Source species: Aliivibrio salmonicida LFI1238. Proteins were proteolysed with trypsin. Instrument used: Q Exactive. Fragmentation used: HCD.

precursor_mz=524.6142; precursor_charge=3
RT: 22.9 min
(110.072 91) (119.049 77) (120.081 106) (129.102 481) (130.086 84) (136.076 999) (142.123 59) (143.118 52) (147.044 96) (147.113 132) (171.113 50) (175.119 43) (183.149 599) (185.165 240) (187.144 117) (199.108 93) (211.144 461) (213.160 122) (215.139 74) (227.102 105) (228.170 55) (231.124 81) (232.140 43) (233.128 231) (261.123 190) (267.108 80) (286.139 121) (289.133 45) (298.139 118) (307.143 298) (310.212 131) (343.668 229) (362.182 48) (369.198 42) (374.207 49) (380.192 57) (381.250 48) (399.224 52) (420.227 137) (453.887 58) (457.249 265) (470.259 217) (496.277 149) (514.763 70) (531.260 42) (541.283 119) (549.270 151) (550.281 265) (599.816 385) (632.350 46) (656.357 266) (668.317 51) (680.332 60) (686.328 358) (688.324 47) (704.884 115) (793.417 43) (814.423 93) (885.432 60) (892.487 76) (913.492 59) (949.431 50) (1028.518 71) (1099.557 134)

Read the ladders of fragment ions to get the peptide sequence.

Since the precursor at m/z 524.6142 has charge 3+, its neutral mass is 1570.821 Da.

y series, C-terminal residue first, counted from water plus a proton (19.018):
y1 147.113: +128.095 = K
y2 307.143: +160.030 = C(+57.02)
y3 420.227: +113.084 = L/I
y4 549.270: +129.043 = E
y5 686.328: +137.058 = H
y6 814.423: +128.095 = K
y7 913.492: +99.069 = V
y8 1028.518: +115.026 = D
y9 1099.557: +71.039 = A
Difference between MH+ and the last y ion: 472.27 = a stretch that the mass alone does not identify

b ions, from the N-terminus, starting at a proton (1.007):
b2 261.123: +260.116 = maybe L/I + M(+15.99), or P + Y; order not shown
b3 374.207: +113.084 = L/I

Given the precursor mass, the b ion at 374.207 and the y ion at 1099.557 break bonds that are 99.07 apart: V

These singly charged ions give only part of the sequence: <gap 260.116>LVADVKHELC(+57.02)K. Leu and Ile weigh the same, so both are written L.

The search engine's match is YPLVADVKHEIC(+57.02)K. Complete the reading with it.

Gap 260.116 -> YP (260.116)
Whole peptide: calculated 1570.818 Da, measured 1570.821.

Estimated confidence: firm, 99%
Assigned peaks: 110.07 is immonium H; 129.10 is y1-H2O; 130.09 is y1-NH3; 136.08 is immonium Y; 143.12 is internal-VA-CO; 147.11 is y1; 171.11 is internal-VA; 183.15 is internal-PL-CO; 185.17 is internal-LV-CO; 211.14 is internal-PL; 213.16 is internal-LV; 228.17 is internal-VK; 233.13 is a2; 261.12 is b2; 267.11 is internal-HE; 286.14 is internal-VAD; 289.13 is y2-H2O; 307.14 is y2; 310.21 is internal-PLV; 343.67 is y5²⁺; 362.18 is internal-HEI-H2O; 374.21 is b3; 380.19 is internal-HEI; 381.25 is internal-PLVA; 399.22 is internal-LVAD; 420.23 is y3; 457.25 is y7²⁺; 470.26 is y12³⁺; 496.28 is internal-PLVAD; 514.76 is y8²⁺; 531.26 is y4-H2O; 549.27 is y4; 550.28 is y9²⁺; 599.82 is y10²⁺; 656.36 is y11²⁺; 668.32 is y5-H2O; 686.33 is y5; 704.88 is y12²⁺; 814.42 is y6; 913.49 is y7; 1028.52 is y8; 1099.56 is y9